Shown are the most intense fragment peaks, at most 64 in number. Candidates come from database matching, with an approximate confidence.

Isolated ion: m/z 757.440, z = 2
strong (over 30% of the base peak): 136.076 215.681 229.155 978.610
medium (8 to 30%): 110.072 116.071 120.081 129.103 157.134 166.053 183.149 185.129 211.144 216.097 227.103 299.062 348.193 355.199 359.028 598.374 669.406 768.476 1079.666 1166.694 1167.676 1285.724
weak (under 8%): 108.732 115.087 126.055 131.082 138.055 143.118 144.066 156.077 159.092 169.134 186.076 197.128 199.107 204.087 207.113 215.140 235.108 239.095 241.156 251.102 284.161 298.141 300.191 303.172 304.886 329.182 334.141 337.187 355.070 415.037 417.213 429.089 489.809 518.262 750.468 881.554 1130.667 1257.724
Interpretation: LAYSTPLVAARAAPL (confidence 0.99)
PTMs: none
Share of listed intensity explained: 55%
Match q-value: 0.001
Taxon: Hermetia illucens
Observed mass: 1512.865 Da
Residues whose order the peaks leave open: L1-A2, A10-A12, P14-L15
What each peak is: {"229.16": "y2 +PL", "300.19": "y3 +A", "598.37": "y6 +ARA", "669.41": "y7 +A", "768.48": "y8 +V", "881.55": "y9 +L", "978.61": "y10 +P", "489.81": "y10++", "1079.67": "y11 +T", "1166.69": "y12 +S", "185.13": "b2 +LA", "348.19": "b3 +Y", "1285.72": "b13", "211.14": "y2-H2O", "417.21": "b4-H2O", "518.26": "b5-H2O", "157.13": "a2", "199.11": "int TP", "207.11": "int AY-CO", "235.11": "int AY", "251.10": "int YS", "136.08": "imm(Y)"}

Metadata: Sample organism: Hermetia illucens. The sample: material: whole larvae; time: fifth-instar larvae, 24 h after challenge; treatment: untreated control; extract: 8 M urea lysate, ultrafiltration filtrate (peptides). Was there a digestion step? No, the peptides were measured without protease treatment. MS instrument: Q Exactive HF-X | fragmentation: HCD.